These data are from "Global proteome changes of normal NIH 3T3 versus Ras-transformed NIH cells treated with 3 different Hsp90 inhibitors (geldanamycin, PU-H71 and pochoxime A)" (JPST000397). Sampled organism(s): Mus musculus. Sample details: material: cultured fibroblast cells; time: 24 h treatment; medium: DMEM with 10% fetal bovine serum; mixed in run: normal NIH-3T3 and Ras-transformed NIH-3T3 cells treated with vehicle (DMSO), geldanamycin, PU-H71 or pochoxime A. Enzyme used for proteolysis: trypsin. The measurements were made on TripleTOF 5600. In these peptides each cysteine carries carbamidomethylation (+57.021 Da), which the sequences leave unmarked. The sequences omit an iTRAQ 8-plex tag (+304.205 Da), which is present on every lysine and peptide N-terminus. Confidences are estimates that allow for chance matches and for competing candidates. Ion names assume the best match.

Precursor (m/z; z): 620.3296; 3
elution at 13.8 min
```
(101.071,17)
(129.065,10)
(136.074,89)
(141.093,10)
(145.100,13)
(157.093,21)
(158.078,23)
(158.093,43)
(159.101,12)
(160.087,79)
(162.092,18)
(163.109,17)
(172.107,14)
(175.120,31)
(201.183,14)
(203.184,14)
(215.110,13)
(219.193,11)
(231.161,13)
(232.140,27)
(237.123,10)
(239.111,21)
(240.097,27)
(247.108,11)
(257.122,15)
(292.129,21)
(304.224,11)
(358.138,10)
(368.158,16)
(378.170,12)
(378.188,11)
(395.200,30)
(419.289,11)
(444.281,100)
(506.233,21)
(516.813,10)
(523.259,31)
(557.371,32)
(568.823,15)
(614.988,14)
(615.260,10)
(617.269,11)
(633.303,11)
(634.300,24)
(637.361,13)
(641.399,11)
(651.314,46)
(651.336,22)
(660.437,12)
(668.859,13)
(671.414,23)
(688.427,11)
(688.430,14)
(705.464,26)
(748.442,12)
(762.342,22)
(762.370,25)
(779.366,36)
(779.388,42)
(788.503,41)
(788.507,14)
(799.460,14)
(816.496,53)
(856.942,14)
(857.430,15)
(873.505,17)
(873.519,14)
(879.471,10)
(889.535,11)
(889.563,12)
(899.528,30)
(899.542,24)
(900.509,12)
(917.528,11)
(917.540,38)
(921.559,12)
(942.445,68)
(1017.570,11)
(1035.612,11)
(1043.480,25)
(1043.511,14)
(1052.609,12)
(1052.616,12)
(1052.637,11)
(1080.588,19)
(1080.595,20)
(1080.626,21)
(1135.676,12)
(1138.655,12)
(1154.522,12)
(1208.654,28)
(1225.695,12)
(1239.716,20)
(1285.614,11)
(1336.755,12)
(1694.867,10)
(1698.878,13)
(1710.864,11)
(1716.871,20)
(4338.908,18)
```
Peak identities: 175.120 y(1) +R | 232.140 y(2) +G | 395.200 y(3) +Y | 523.259 y(4) +Q | 651.314 y(5) +Q | 779.388 y(6) +Q | 942.445 y(7) +Y | 1043.480 y(8) +T | 1285.614 y(10) +NQ | 231.161 b(1)++ +R | 688.430 b(3) +IN | 816.496 b(4) +Q | 917.540 b(5) +T | 1080.595 b(6) +Y | 1208.654 b(7) +Q | 668.859 b(8)++ +Q | 158.093 y(1)-NH3 | 215.110 y(2)-NH3 | 378.170 y(3)-NH3 | 506.233 y(4)-NH3 | 634.300 y(5)-NH3 | 762.342 y(6)-NH3 | 1154.522 y(9)-NH3 | 557.371 b(2)-NH3 | 671.414 b(3)-NH3 | 799.460 b(4)-NH3 | 899.542 b(5)-H2O | 900.509 b(5)-NH3 | 660.437 a(3) | 788.503 a(4) | 1052.609 a(6) | 257.122 int(QQ) | 292.129 int(YQ) | 101.071 imm(Q) | 136.074 imm(Y)
Candidate: RINQTYQQQYGR - 99%
Mass error: -4.4 ppm | Share of listed intensity explained: 46% | Taxon: Mus musculus